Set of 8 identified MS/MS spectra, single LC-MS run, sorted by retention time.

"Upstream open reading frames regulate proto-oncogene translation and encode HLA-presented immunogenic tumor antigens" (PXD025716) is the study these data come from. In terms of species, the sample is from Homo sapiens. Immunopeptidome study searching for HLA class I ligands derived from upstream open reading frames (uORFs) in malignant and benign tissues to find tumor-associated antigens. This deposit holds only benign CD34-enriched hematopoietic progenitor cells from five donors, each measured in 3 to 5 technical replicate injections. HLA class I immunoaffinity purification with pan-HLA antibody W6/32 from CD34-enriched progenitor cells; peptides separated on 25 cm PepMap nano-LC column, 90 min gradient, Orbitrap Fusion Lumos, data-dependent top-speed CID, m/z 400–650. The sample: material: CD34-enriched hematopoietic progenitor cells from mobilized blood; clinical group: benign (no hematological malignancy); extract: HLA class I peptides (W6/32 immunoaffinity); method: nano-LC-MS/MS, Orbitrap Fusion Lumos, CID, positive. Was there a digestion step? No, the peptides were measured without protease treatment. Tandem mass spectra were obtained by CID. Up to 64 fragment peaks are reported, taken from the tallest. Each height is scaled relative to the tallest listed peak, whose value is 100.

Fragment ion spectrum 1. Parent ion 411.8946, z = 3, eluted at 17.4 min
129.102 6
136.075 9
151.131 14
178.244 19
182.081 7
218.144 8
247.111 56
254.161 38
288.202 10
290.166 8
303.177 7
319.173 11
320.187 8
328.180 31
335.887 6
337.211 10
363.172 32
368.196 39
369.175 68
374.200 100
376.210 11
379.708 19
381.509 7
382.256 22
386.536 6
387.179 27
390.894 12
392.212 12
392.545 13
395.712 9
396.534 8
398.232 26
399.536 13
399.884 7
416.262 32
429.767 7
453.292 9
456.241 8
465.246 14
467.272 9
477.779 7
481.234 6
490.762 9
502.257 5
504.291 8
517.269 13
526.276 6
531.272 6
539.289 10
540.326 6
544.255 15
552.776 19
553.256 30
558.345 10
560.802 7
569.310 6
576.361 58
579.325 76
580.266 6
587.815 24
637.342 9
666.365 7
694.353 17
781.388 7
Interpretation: RPKASDYQRL, probability 0.99
Peaks accounted for: 136.08 = Y immonium, 218.14 = b4-H2O++, 254.16 = b2, 288.20 = y2, 290.17 = y4++, 319.17 = b6-H2O++, 328.18 = b6++, 382.26 = b3, 416.26 = y3, 453.29 = b4, 490.76 = y8++, 539.29 = y9++, 540.33 = b5, 579.33 = y4, 637.34 = b6-H2O, 694.35 = y5, 781.39 = y6

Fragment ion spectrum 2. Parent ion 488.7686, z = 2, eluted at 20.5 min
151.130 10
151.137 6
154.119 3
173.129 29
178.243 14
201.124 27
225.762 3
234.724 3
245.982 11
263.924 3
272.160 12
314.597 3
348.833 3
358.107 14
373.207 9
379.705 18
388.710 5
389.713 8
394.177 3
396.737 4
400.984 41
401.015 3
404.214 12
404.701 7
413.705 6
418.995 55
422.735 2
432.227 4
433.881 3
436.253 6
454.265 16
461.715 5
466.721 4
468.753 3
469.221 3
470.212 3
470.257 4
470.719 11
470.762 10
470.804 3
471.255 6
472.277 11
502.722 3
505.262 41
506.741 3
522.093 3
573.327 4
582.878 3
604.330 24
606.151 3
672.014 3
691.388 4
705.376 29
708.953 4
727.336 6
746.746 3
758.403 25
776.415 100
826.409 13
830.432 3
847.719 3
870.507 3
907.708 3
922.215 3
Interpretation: SLATVTQEK, probability 0.90; else SLASLTGQIS, probability 0.10
More than one peptide fits the precursor and some of the fragments.
Peaks accounted for under the best match: 173.13 = a2, 201.12 = b2, 272.16 = b3, 373.21 = b4, 379.71 = y7-H2O++, 388.71 = y7++, 404.21 = y3, 436.25 = y8-H2O++, 454.27 = b5-H2O, 472.28 = b5, 505.26 = y4, 573.33 = b6, 604.33 = y5, 705.38 = y6, 758.40 = y7-H2O, 776.42 = y7, 830.43 = b8

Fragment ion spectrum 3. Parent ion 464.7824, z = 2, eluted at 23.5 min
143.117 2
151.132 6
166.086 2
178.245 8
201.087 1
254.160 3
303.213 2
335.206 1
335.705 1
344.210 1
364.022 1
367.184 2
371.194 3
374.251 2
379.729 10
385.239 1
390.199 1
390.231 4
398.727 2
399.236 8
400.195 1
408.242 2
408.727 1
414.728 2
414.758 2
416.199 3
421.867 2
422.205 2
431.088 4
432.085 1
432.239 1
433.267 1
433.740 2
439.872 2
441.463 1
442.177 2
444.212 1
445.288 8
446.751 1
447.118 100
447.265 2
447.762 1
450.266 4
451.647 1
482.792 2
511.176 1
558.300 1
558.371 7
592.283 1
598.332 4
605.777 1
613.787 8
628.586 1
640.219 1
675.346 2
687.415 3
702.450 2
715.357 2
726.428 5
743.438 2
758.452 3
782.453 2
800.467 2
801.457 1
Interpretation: GLAELAARK, probability 0.98
Peaks accounted for: 143.12 = a2, 303.21 = y2, 335.21 = y6-H2O++, 344.21 = y6++, 371.19 = b4, 374.25 = y3, 379.73 = y7++, 445.29 = y4, 558.37 = y5, 687.42 = y6, 758.45 = y7, 782.45 = b8

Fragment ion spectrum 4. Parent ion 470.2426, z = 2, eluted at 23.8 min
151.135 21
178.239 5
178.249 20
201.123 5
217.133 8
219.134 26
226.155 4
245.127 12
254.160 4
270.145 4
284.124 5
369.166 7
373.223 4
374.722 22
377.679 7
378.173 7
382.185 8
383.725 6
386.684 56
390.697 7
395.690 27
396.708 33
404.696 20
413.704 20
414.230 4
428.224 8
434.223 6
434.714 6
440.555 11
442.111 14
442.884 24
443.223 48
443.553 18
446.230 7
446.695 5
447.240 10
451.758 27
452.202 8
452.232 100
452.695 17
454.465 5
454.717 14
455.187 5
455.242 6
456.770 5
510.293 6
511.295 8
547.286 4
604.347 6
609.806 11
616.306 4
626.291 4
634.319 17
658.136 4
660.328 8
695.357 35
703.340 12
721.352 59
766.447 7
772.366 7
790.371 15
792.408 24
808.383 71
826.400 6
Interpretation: FPKSSSSSL, probability 0.99
Peaks accounted for: 201.12 = y2-H2O, 217.13 = a2, 219.13 = y2, 226.16 = internal PK, 245.13 = b2, 373.22 = b3, 395.69 = b8-H2O++, 396.71 = y8++, 404.70 = b8++, 547.29 = b5, 616.31 = b6-H2O, 634.32 = b6, 695.36 = y7, 703.34 = b7-H2O, 721.35 = b7, 790.37 = b8-H2O, 792.41 = y8, 808.38 = b8

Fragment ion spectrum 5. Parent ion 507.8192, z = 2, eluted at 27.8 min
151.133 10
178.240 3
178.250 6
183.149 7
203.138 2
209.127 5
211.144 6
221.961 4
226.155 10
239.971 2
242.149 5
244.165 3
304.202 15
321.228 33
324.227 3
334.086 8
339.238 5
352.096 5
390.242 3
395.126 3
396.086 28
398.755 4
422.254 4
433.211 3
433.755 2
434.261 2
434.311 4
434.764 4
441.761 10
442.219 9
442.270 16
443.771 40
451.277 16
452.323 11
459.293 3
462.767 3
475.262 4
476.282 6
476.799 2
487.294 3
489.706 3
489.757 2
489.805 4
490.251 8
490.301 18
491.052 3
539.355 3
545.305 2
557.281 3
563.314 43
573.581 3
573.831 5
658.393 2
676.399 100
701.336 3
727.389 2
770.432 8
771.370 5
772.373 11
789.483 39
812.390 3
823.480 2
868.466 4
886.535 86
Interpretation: KPILSTRSL, probability 0.99
Peaks accounted for: 183.15 = internal PI-CO, 209.13 = b2-NH3, 211.14 = internal PI, 226.16 = b2, 321.23 = b3-H2O, 324.23 = internal PIL, 339.24 = b3, 390.24 = b7-NH3++, 398.76 = b7++, 433.76 = b8-NH3++, 434.26 = b8-NH3++ M+1, 434.31 = b4-H2O, 434.76 = y8-H2O++, 442.27 = b8++, 443.77 = y8++, 452.32 = b4, 476.28 = y4, 539.36 = b5, 545.31 = y5-H2O, 563.31 = y5, 658.39 = y6-H2O, 676.40 = y6, 789.48 = y7, 886.54 = y8

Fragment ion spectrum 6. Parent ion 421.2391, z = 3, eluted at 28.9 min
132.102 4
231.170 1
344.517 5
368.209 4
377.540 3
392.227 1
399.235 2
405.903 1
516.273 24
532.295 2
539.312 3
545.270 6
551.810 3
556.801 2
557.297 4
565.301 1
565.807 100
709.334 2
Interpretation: SPSGRRVYQVL, probability 0.90
Peaks accounted for: 132.10 = y1, 231.17 = y2, 392.23 = y10+++, 516.27 = b9++, 539.31 = y9++, 556.80 = b10-H2O++, 557.30 = b10-NH3++, 565.81 = b10++

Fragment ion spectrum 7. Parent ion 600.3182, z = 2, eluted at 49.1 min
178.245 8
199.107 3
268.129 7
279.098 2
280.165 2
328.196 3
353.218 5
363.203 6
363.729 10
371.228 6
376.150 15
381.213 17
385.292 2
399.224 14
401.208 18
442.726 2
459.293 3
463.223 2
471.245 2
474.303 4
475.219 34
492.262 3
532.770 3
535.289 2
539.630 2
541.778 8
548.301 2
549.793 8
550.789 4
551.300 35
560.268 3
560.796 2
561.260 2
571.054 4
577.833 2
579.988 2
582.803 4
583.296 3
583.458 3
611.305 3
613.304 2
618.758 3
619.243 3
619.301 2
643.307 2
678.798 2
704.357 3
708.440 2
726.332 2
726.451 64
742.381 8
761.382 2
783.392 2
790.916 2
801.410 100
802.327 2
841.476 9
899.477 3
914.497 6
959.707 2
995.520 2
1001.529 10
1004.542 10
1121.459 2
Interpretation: TPSLPDDRLSV, probability 0.99
Peaks accounted for: 199.11 = b2, 268.13 = b3-H2O, 371.23 = a4, 381.21 = b4-H2O, 399.22 = b4, 401.21 = y7++, 474.30 = y4, 492.26 = y9-H2O++, 532.77 = b10-H2O++, 541.78 = b10++, 549.79 = y10++, 611.31 = b6, 704.36 = y6, 726.33 = b7, 783.39 = y7-H2O, 801.41 = y7, 914.50 = y8, 995.52 = b9, 1001.53 = y9
Probably mixed in: VPYDPGLKAGAL, 2+, precursor 600.83. Ions: 459.29 = y5, 475.22 = b4, 726.45 = y8, 742.38 = b7, 841.48 = y9, 1004.54 = y10

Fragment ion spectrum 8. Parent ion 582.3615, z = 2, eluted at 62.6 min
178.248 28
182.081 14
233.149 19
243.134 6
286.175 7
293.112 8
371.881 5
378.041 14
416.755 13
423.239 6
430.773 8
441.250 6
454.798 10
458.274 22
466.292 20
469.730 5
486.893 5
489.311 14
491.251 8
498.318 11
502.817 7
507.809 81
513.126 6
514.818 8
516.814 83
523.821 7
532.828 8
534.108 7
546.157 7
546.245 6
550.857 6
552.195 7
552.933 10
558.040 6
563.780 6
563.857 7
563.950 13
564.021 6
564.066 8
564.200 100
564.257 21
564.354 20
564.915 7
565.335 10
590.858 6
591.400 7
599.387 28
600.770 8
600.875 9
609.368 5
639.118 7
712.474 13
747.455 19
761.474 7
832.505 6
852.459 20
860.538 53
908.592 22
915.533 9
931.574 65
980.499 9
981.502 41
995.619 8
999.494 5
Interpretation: APSPVIPRLTL, probability 0.99
Peaks accounted for: 233.15 = y2, 454.80 = y8++, 466.29 = b9++, 489.31 = y9-H2O++, 498.32 = y9++, 507.81 = b10-H2O++, 516.81 = b10++, 565.34 = b6, 599.39 = y5, 712.47 = y6, 908.59 = y8, 931.57 = b9, 995.62 = y9